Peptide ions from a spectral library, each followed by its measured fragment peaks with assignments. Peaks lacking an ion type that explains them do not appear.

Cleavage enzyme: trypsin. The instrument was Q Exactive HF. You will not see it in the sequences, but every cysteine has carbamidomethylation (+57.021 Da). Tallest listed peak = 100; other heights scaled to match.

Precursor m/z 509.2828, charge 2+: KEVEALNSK
72.0815	4	immonium V
84.0814	100	immonium K-NH3
86.0969	10	immonium L/I
87.0559	2	immonium N
101.1077	11	a1
102.0551	3	immonium E
129.1024	74	y1-H2O
130.0863	7	y1-NH3
147.1126	12	y1
216.1348	3	y2-H2O
234.1452	11	y2
240.1348	14	b2-H2O
241.1185	6	b2-NH3
258.1453	4	b2
300.1564	4	internal VEA
314.1699	2	internal EAL
331.1620	4	y3-NH3
339.2036	2	b3-H2O
348.1886	10	y3
357.2124	2	b3
386.2036	2	internal ALNS
429.1960	2	internal EVEA
461.2720	4	y4
500.7695	13	precursor-NH3(2+)
532.3079	10	y5
661.3502	11	y6
670.3746	3	b6
760.4213	22	y7
871.4410	3	b8
889.4634	18	y8
Confidence: 99%

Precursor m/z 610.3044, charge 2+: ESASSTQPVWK
101.0715	23	immonium Q
102.0556	25	a1
129.1026	24	y1-H2O
130.0869	20	y1-NH3
131.0819	37	internal SA-CO
141.0661	8	internal SA-H2O
147.0767	7	internal SS-CO
147.1132	37	y1
157.0610	13	internal SS-H2O
159.0769	22	internal SA
159.0921	20	immonium W
169.1340	9	internal PV-CO
175.0715	5	internal SS
189.0876	32	a2
197.1286	12	internal PV
199.0717	49	b2-H2O
212.1036	12	internal TQ-H2O
217.0822	23	b2
226.1192	4	internal QP
230.1144	18	internal TQ
270.1089	29	b3-H2O
288.1200	7	b3
315.1817	6	y2-H2O
316.1672	8	y2-NH3
325.1880	6	internal QPV
333.1924	67	y2
357.1406	24	b4-H2O
383.2084	14	internal PVW
432.2607	8	y3
529.3150	100	y4
640.3508	14	y5-NH3
758.4215	21	y6
845.4537	27	y7
914.4728	4	y8-H2O
932.4858	32	y8
1003.5175	12	y9
Confidence: 99%

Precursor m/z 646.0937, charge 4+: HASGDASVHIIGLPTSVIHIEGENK
181.0972	3	internal PT-H2O
181.1096	18	a2
187.1080	4	internal SV
199.1081	6	internal PT
199.1811	7	internal II-CO
209.1044	40	b2
223.1557	15	internal HI-CO
227.1758	4	internal II
244.1293	6	y2-NH3
251.1506	19	internal HI
261.1564	24	y2
268.1296	11	internal PTS-H2O
284.1972	14	internal IIG
286.1398	5	internal PTS
296.1353	3	b3
364.2350	4	internal HII
385.2102	6	internal PTSV
413.7071	19	y7(2+)
422.6886	7	b9-H2O(2+)
431.6946	100	b9(2+)
447.2206	14	y4
468.1852	8	b5
470.2463	5	y8(2+)
488.2367	31	b10(2+)
498.2936	4	internal PTSVI
539.2180	4	b6
544.7799	9	b11(2+)
558.2501	4	y5-H2O
563.3010	4	y10(2+)
573.2896	36	b12(2+)
576.2637	18	y5
608.2418	10	b7-H2O
626.2523	11	b7
629.8317	26	b13(2+)
635.3521	5	internal PTSVIH
653.3439	4	y12-H2O(2+)
653.8409	4	y12-NH3(2+)
662.3508	32	y12(2+)
689.3488	23	y6
697.3254	8	a8
707.3105	26	b8-H2O
719.8807	5	b15-H2O(2+)
725.3224	43	b8
728.8821	3	b15(2+)
747.4025	5	y14(2+)
763.3885	9	b16-H2O(2+)
772.3999	3	b16(2+)
803.9445	6	y15(2+)
804.4427	8	y15(2+) M+1
809.3823	4	y7-NH3
812.9277	6	b17-H2O(2+)
813.4279	7	b17-H2O(2+) M+1
826.4064	36	y7
862.3792	9	b9
878.4787	5	b18(2+)
939.4909	17	y8
975.4648	4	b10
1038.5605	4	y9
1125.5956	8	y10
1226.6445	6	y11
1258.6503	8	b13
1306.6765	4	y12-NH3
1323.6935	17	y12
Confidence: 99%

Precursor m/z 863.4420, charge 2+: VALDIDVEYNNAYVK
129.1025	27	y1-H2O
130.0863	13	y1-NH3
136.0759	36	immonium Y
143.1182	49	a2
147.1130	32	y1
157.1337	11	internal AL-CO
171.1130	100	b2
185.1290	11	internal AL
186.0884	4	internal NA
201.1236	26	internal LD-CO
228.1707	4	y2-H2O
229.1183	31	internal LD
246.1814	18	y2
284.1972	19	b3
300.1563	47	internal ALD
328.1857	13	internal IDV
342.2036	7	internal LDI
349.1501	5	internal NAY
381.2136	5	b4-H2O
399.2243	89	b4
409.2468	22	y3
413.2410	12	internal ALDI
480.2824	25	y4
484.3140	15	a5
512.3096	7	b5
594.3252	34	y5
609.3262	7	b6-H2O
871.4321	10	y7
983.4482	11	y8-NH3
1000.4753	18	y8
1099.5420	7	y9
1197.5364	11	y10-NH3
1214.5742	67	y10
1327.6565	17	y11
1425.6647	5	y12-NH3
1442.6897	23	y12
Confidence: 99%

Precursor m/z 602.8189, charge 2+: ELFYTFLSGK
84.0451	6	immonium E-H2O
84.0815	6	immonium K-NH3
86.0971	31	immonium L/I
102.0556	9	a1
120.0812	100	immonium F
129.1028	8	y1-H2O
130.0866	3	y1-NH3
136.0760	37	immonium Y
147.1131	6	y1
173.1287	1	internal LS-CO
186.1240	3	y2-H2O
187.1082	1	y2-NH3
201.1241	3	internal LS
204.1346	11	y2
215.1394	67	a2
221.1296	3	internal TF-CO
225.1238	8	b2-H2O
233.1654	4	internal LF-CO
237.1243	2	internal YT-CO
243.1342	18	b2
247.1087	3	internal YT-H2O
249.1237	7	internal TF
261.1600	3	internal LF
265.1180	4	internal YT
273.1565	1	y3-H2O
283.1442	11	internal FY-CO
291.1667	29	y3
311.1389	4	internal FY
362.2077	3	a3
372.1928	3	b3-H2O
386.2384	1	y4-H2O
390.2021	1	b3
394.1772	7	internal FYT-H2O
404.2513	11	y4
412.1880	4	internal FYT
525.2714	2	internal LFYT
551.3202	8	y5
634.3571	2	y6-H2O
652.3677	14	y6
797.4191	2	y7-H2O
815.4293	7	y7
962.4951	3	y8
Confidence: 99%